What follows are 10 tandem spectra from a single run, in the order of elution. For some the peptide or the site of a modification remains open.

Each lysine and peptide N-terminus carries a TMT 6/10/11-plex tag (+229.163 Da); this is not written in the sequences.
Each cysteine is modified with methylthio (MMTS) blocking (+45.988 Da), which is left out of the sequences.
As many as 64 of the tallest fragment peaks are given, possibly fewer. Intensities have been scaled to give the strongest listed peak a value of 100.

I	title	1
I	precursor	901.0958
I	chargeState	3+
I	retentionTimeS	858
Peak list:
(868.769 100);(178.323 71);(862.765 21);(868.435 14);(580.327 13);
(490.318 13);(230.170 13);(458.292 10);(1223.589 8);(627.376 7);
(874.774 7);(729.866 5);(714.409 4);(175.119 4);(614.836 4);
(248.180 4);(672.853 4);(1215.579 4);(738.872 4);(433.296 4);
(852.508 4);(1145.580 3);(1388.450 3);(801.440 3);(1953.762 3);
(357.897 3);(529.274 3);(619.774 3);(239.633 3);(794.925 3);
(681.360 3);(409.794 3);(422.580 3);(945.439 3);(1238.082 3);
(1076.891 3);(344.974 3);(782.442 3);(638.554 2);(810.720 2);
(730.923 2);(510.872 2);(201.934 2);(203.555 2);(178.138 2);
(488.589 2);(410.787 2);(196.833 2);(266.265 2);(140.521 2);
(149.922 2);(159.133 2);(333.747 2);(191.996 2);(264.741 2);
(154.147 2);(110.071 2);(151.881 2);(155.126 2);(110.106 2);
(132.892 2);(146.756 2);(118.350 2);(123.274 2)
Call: GRKDEDS(ph)DDESQSSHGGK
Match confidence: 95%
Also possible: n/a
Annotation: 110.071 -> immonium H; 230.170 -> tag ion; 433.296 -> y2; 458.292 -> b4++; 490.318 -> y3; 580.327 -> b6++; 614.836 -> b7-H3PO4++; 627.376 -> y4; 714.409 -> y5; 729.866 -> b9-H3PO4++; 801.440 -> y6; 868.435 -> precursor-H3PO4+++; 945.439 -> b13-H3PO4++; 1145.580 -> y9

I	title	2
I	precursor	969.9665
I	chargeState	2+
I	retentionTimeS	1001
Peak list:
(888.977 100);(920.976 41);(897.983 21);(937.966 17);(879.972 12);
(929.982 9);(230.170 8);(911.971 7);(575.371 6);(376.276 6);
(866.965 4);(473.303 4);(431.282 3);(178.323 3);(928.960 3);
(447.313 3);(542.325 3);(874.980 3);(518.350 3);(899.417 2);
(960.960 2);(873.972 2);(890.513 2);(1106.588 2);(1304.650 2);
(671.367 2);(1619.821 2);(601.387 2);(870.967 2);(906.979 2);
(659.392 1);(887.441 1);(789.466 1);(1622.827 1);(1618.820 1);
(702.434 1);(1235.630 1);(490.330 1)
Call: SRS(ph)ESETSTM(ox)AAK
Match confidence: 60%
Also possible: SRSES(ph)ETSTM(ox)AAK (confidence 20%); SRSESETS(ph)TM(ox)AAK (confidence 10%); SRSESET(ph)STM(ox)AAK (confidence 5%)
The doubt is over which residue is modified.
Annotation under the best match: 230.170 -> tag ion; 376.276 -> y1; 447.313 -> y2; 473.303 -> b2; 518.350 -> y3; 542.325 -> b3-H3PO4; 601.387 -> y4-CH4SO; 671.367 -> b4-H3PO4; 702.434 -> y5-CH4SO; 789.466 -> y6-CH4SO; 887.441 -> b6-H3PO4; 890.513 -> y7-CH4SO; 920.976 -> precursor-H3PO4++; 937.966 -> precursor-CH4SO++; 960.960 -> precursor-H2O++; 1106.588 -> y9-CH4SO; 1235.630 -> y10-CH4SO

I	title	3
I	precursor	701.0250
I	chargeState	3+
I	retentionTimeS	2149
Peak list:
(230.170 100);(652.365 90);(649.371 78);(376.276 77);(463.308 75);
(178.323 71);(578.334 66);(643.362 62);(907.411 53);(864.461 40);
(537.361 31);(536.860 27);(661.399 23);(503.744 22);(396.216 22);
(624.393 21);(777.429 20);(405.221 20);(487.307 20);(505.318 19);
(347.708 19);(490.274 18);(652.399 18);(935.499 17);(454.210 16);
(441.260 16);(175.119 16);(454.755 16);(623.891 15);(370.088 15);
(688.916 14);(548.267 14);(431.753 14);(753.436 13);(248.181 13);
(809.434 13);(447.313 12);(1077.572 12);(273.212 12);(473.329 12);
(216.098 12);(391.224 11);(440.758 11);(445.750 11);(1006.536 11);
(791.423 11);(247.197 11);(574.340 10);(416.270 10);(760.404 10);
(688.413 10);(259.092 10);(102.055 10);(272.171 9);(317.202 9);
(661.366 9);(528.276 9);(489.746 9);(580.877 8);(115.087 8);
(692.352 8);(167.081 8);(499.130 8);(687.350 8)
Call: VSASS(ph)PSVAAASQADSK
Match confidence: 90%
Also possible: VSASSPS(ph)VAAASQADSK (confidence 10%)
The doubt is over which residue is modified.
Annotation under the best match: 230.170 -> tag ion; 376.276 -> y1; 416.270 -> b2; 463.308 -> y2; 487.307 -> b3; 574.340 -> b4; 578.334 -> y3; 643.362 -> b5-H3PO4; 649.371 -> y4; 760.404 -> y5-NH3; 777.429 -> y5; 864.461 -> y6; 907.411 -> b7-H2O; 935.499 -> y7; 1006.536 -> y8; 1077.572 -> y9

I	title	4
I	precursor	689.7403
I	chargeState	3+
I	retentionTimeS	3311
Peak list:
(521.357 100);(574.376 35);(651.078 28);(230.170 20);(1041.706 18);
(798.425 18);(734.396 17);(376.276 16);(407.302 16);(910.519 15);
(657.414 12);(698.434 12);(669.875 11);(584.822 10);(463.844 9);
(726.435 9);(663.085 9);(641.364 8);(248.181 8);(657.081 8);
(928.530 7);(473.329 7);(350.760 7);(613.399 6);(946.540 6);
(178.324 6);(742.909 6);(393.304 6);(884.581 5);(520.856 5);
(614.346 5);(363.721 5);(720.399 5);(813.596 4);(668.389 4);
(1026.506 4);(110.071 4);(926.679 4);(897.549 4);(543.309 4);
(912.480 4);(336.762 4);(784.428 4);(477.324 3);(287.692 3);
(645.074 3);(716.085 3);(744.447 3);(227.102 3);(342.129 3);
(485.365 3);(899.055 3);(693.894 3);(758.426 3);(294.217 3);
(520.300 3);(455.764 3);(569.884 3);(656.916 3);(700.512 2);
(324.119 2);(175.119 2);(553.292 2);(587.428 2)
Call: KLLLDPSST(ph)PTK
Match confidence: 98%
Also possible: n/a
Annotation: 230.170 -> tag ion; 287.692 -> y3++; 294.217 -> b1++; 350.760 -> b2++; 376.276 -> y1; 407.302 -> b3++; 463.844 -> b4++; 477.324 -> y2; 521.357 -> b5++; 569.884 -> b6++; 574.376 -> y3; 587.428 -> b1; 613.399 -> b7++; 656.916 -> b8++; 657.081 -> precursor-H3PO4+++; 657.414 -> y4-H3PO4; 698.434 -> b9-H3PO4++; 700.512 -> b2; 744.447 -> y5-H3PO4; 813.596 -> b3; 926.679 -> b4; 928.530 -> y7-H3PO4; 1026.506 -> y7; 1041.706 -> b5

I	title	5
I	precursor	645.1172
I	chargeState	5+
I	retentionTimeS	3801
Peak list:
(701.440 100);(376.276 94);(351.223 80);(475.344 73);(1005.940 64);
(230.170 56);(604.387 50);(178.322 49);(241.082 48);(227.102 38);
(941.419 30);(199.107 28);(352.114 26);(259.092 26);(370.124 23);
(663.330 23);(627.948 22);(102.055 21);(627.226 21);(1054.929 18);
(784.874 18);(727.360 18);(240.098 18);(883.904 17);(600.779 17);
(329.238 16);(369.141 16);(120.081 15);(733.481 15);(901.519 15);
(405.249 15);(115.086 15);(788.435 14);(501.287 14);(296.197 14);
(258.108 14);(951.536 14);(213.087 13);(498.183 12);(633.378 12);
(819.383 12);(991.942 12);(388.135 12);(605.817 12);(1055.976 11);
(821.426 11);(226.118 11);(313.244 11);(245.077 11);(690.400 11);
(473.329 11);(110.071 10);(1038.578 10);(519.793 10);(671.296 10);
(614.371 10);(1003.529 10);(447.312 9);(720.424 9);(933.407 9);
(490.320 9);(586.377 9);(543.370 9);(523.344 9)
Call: AEALSSLHGDDQDS(ph)EDEVLTVPEVK
Match confidence: 99%
Also possible: n/a
Annotation: 102.055 -> immonium E; 110.071 -> immonium H; 199.107 -> internal-PE-CO; 227.102 -> internal-PE; 230.170 -> tag ion; 245.077 -> internal-ED; 351.223 -> y4++; 376.276 -> y1; 475.344 -> y2; 501.287 -> b3; 519.793 -> b8++; 586.377 -> y3-H2O; 604.387 -> y3; 605.817 -> b10++; 614.371 -> b4; 663.330 -> b11++; 701.440 -> y4; 727.360 -> b12++; 784.874 -> b13++; 788.435 -> b6; 819.383 -> b14-H3PO4++; 883.904 -> b15-H3PO4++; 901.519 -> b7; 941.419 -> b16-H3PO4++; 1005.940 -> b17-H3PO4++; 1038.578 -> b8; 1054.929 -> b17++

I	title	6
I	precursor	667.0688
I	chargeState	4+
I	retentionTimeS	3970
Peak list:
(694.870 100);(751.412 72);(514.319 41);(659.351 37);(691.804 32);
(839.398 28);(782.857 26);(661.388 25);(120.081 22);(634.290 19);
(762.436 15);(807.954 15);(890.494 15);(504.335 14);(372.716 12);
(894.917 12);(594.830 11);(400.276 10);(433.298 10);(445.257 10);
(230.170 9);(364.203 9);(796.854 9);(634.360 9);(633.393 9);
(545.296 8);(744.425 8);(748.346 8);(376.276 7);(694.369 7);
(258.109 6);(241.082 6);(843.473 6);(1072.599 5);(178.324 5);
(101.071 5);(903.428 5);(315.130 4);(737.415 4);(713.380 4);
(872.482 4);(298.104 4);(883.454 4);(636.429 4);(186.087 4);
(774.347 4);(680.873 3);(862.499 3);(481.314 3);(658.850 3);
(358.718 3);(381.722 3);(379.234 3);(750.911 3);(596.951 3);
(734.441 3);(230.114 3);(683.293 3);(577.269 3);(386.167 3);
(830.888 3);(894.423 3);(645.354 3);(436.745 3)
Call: GINFTQLS(ph)IDNCDRNDAGK
Match confidence: 99%
Also possible: n/a
Annotation: 101.071 -> immonium Q; 120.081 -> immonium F; 230.114 -> internal-TQ; 230.170 -> tag ion; 376.276 -> y1; 400.276 -> b2; 433.298 -> y2; 436.745 -> y6-NH3++; 445.257 -> y6++; 504.335 -> y3; 514.319 -> b3; 577.269 -> y8++; 633.393 -> a4; 634.290 -> y9++; 661.388 -> b4; 683.293 -> y10-NH3++; 691.804 -> y10++; 734.441 -> a5; 744.425 -> b5-H2O; 748.346 -> y11++; 762.436 -> b5; 782.857 -> y12-H3PO4++; 839.398 -> y13-H3PO4++; 862.499 -> a6; 872.482 -> b6-H2O; 890.494 -> b6; 903.428 -> y14-H3PO4++; 1072.599 -> b8-H3PO4

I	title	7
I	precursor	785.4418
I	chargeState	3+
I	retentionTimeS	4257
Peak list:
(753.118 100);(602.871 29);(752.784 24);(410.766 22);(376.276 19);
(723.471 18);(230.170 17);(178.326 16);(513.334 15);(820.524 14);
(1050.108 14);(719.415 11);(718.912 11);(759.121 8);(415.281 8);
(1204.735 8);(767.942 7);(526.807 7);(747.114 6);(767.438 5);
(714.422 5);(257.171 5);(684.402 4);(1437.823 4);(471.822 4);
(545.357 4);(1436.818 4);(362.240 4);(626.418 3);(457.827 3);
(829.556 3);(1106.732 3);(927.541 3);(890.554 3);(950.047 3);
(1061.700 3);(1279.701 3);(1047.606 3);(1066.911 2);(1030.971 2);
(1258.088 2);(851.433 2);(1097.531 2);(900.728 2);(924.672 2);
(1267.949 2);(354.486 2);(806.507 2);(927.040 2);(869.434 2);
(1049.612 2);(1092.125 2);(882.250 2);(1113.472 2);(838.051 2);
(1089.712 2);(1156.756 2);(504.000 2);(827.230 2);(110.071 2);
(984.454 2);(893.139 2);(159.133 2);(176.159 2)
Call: LKELFDYS(ph)PPLHK
Match confidence: 99%
Also possible: n/a
Annotation: 110.071 -> immonium H; 230.170 -> tag ion; 257.171 -> y2++; 362.240 -> y4++; 376.276 -> y1; 410.766 -> y5++; 415.281 -> b3++; 471.822 -> b4++; 513.334 -> y2; 526.807 -> y7-H3PO4++; 545.357 -> b5++; 602.871 -> b6++; 626.418 -> y3; 684.402 -> b7++; 718.912 -> b8-H3PO4++; 719.415 -> b8-H3PO4++ iso1; 723.471 -> y4; 752.784 -> precursor-H3PO4+++; 767.438 -> b9-H3PO4++; 767.942 -> b9-H3PO4++ iso1; 820.524 -> y5; 829.556 -> b3; 1089.712 -> b5; 1204.735 -> b6; 1436.818 -> b8-H3PO4; 1437.823 -> b8-H3PO4 iso1

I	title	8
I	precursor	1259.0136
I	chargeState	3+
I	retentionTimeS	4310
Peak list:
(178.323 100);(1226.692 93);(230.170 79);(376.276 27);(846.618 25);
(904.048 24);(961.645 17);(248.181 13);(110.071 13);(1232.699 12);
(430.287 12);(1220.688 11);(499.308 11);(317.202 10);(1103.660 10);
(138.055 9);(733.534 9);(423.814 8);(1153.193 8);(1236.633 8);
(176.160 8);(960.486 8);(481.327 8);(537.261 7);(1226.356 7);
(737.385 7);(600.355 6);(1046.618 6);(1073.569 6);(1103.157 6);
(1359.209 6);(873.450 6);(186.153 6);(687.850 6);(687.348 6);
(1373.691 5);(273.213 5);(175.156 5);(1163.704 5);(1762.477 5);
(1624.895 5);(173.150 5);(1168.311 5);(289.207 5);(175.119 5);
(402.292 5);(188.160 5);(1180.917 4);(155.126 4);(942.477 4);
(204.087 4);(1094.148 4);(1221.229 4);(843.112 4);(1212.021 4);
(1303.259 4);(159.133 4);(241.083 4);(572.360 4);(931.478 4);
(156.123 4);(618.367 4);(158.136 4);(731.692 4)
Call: SLSTS(ph)GESLYHVLGLDKNATSDDIKK
Match confidence: 75%
Also possible: SLS(ph)TSGESLYHVLGLDKNATSDDIKK (confidence 15%); SLSTSGES(ph)LYHVLGLDKNATSDDIKK (confidence 5%)
The doubt is over which residue is modified.
Annotation under the best match: 110.071 -> immonium H; 230.170 -> tag ion; 289.207 -> a1; 317.202 -> b1; 376.276 -> y1; 402.292 -> a2; 423.814 -> y3++; 430.287 -> b2; 481.327 -> y4++; 499.308 -> b3-H2O; 600.355 -> b4-H2O; 618.367 -> b4; 687.348 -> b11-H3PO4++; 687.850 -> b11-H3PO4++ iso1; 733.534 -> y2; 846.618 -> y3; 873.450 -> b7-H3PO4; 904.048 -> y10++; 960.486 -> b8-H3PO4; 961.645 -> y4; 1046.618 -> y13++; 1073.569 -> b9-H3PO4; 1094.148 -> y14-H2O++; 1103.157 -> y14++; 1103.660 -> y14++ iso1; 1163.704 -> y6; 1221.229 -> y16++; 1226.356 -> precursor-H3PO4+++; 1236.633 -> b10-H3PO4; 1373.691 -> b11-H3PO4

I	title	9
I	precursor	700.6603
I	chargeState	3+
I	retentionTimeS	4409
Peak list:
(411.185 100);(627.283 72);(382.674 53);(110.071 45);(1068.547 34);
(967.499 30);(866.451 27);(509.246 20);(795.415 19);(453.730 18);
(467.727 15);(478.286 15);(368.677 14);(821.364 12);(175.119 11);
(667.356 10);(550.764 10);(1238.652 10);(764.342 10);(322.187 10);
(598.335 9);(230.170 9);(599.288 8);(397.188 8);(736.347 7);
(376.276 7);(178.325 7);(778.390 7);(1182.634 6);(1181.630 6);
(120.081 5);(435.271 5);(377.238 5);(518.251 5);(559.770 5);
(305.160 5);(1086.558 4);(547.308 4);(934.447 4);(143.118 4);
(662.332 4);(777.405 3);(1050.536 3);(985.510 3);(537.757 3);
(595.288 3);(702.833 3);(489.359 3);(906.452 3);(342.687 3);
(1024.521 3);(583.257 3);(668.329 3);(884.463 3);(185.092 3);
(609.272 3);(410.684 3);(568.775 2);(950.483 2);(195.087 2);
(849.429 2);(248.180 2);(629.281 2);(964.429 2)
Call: FTCHGLTTAQS(ph)YIFR
Match confidence: 98%
Also possible: n/a
Annotation: 110.071 -> immonium H; 120.081 -> immonium F; 175.119 -> y1; 195.087 -> internal-HG; 230.170 -> tag ion; 305.160 -> y2-NH3; 322.187 -> y2; 377.238 -> b1; 382.674 -> b4++; 411.185 -> b5++; 435.271 -> y3; 467.727 -> b6++; 478.286 -> b2; 509.246 -> b7-H2O++; 518.251 -> b7++; 559.770 -> b8-H2O++; 568.775 -> b8++; 595.288 -> b9-H2O++; 598.335 -> y4; 599.288 -> a3; 609.272 -> b3-H2O; 627.283 -> b3; 667.356 -> y5-H3PO4; 668.329 -> b10++; 702.833 -> b11-H3PO4++; 736.347 -> a4; 764.342 -> b4; 795.415 -> y6-H3PO4; 821.364 -> b5; 866.451 -> y7-H3PO4; 906.452 -> a6; 934.447 -> b6; 964.429 -> y7; 967.499 -> y8-H3PO4; 1068.547 -> y9-H3PO4; 1181.630 -> y10-H3PO4; 1182.634 -> y10-H3PO4 iso1; 1238.652 -> y11-H3PO4

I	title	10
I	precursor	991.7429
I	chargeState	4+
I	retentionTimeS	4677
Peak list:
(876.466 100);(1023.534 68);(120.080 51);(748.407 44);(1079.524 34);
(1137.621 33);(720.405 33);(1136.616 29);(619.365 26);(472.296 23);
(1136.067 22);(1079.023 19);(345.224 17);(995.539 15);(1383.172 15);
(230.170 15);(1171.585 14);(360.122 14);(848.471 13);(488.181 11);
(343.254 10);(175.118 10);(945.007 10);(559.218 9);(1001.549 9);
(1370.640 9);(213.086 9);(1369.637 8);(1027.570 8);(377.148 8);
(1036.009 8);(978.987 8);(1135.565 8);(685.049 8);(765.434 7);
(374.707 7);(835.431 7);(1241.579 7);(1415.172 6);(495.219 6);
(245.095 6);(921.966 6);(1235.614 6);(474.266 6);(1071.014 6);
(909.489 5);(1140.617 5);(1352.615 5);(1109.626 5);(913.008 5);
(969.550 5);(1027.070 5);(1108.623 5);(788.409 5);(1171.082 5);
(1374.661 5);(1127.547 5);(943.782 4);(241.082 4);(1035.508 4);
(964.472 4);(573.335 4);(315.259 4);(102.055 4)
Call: IEFEQFLPMMQAISNNKDQGGYEDFVEGLR
Match confidence: 90%
Also possible: n/a
Annotation: 102.055 -> immonium E; 120.080 -> immonium F; 175.118 -> y1; 230.170 -> tag ion; 315.259 -> a1; 343.254 -> b1; 345.224 -> y3; 472.296 -> b2; 474.266 -> y4; 573.335 -> y5; 619.365 -> b3; 720.405 -> y6; 748.407 -> b4; 835.431 -> y7; 848.471 -> a5; 876.466 -> b5; 964.472 -> y8; 995.539 -> a6; 1023.534 -> b6; 1035.508 -> y16++; 1036.009 -> y16++ iso1; 1079.023 -> y17++; 1079.524 -> y17++ iso1; 1108.623 -> a7; 1109.626 -> a7 iso1; 1135.565 -> y18++; 1136.616 -> b7; 1137.621 -> b7 iso1; 1171.082 -> y19++; 1241.579 -> y11; 1352.615 -> y12-NH3; 1369.637 -> y12; 1370.640 -> y12 iso1

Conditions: Species: Mus musculus. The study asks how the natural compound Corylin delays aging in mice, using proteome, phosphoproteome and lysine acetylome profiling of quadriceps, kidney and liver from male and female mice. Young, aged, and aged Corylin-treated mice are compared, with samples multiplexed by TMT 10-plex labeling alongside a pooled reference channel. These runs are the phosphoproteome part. Sample conditions: strain: C57BL/6J; material: quadriceps muscle; extract: TiO2 phosphopeptide enrichment (acetyl-lysine flow-through); sex: male; mixed groups: young, aged, aged + Corylin, pooled reference. Protein digestion was performed with trypsin. Which instrument? Orbitrap Fusion Lumos.